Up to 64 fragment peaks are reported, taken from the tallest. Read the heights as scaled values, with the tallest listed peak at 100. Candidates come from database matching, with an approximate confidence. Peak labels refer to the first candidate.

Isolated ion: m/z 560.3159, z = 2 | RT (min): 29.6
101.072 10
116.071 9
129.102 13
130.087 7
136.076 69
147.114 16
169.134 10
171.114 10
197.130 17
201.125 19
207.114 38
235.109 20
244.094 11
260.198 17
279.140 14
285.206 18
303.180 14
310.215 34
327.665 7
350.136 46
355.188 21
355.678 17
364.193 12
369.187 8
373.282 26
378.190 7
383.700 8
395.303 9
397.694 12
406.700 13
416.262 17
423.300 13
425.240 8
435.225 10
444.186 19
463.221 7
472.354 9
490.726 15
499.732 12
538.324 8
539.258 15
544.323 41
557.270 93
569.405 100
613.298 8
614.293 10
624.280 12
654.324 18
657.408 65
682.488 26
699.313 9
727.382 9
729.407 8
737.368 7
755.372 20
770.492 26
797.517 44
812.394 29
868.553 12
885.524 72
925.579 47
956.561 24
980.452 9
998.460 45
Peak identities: 101.072 (imm. Q) | 136.076 (imm. Y) | 207.114 (a2+) | 235.109 (b2+) | 303.180 (y3+) | 350.136 (b3+) | 416.262 (y4+) | 435.225 (a4+) | 463.221 (b4+) | 544.323 (y5+) | 657.408 (y6+) | 770.492 (y7+) | 885.524 (y8+) | 956.561 (y9+)
Assignment: YADILQIGAR [99%]
PTMs: none
Formula: C50H82N14O15
Calculated mass: 1118.6084 Da
Precursor mass error: +7.9 ppm
Share of listed intensity explained: 33%

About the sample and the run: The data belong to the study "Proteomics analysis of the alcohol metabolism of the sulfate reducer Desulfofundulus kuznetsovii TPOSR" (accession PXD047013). Sample: Desulfofundulus sp. TPOSR. Sample conditions: strain: TPOSR (DSM 110707); genome: GCF_011393055.1; material: cells; treatment: methanol (20 mM) as electron donor; time: mid-exponential phase. The protein sample was treated with trypsin for digestion. Note that the data were acquired on Orbitrap Exploris 480 with HCD fragmentation.